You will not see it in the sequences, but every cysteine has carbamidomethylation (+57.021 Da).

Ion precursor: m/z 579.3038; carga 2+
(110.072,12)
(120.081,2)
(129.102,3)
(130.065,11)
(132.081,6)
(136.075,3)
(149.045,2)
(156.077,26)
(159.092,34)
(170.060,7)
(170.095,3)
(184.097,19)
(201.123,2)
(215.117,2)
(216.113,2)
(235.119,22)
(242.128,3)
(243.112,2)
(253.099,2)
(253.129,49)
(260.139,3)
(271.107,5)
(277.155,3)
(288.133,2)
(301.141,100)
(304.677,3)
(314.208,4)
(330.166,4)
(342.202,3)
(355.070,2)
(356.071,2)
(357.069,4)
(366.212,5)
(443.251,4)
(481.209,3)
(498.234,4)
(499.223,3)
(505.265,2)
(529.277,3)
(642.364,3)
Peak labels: 156.077 [y1], 253.129 [y2], 366.212 [y3], 529.277 [y4], 642.364 [y5], 288.133 [b2], 235.119 [y2-H2O], 498.234 [b3-H2O], 499.223 [b3-NH3], 260.139 [a2], 443.251 [internal TK[Succinyl]I], 505.265 [internal K[Succinyl]IY], 110.072 [imm H], 136.075 [imm Y], 159.092 [imm W]
Best hit: WTK[Succinyl]IYLPH
Confidence: 90%
Elemental formula: C57H80N12O14; Calculated mass: 1156.5917 Da; Intensity explained: 47%; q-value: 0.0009; Measured neutral mass: 1156.593 Da; Specificity: one end was not made by the enzyme

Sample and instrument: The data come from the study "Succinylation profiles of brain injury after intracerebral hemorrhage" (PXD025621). Source organism: Mus musculus. Experimental condition: strain: C57BL/6; material: brain tissue; treatment: sham (saline injection); time: 3 days after surgery; extract: succinyllysine-enriched peptides. Protein digestion was performed with trypsin. MS2 spectra: HCD, acquired on Q Exactive HF.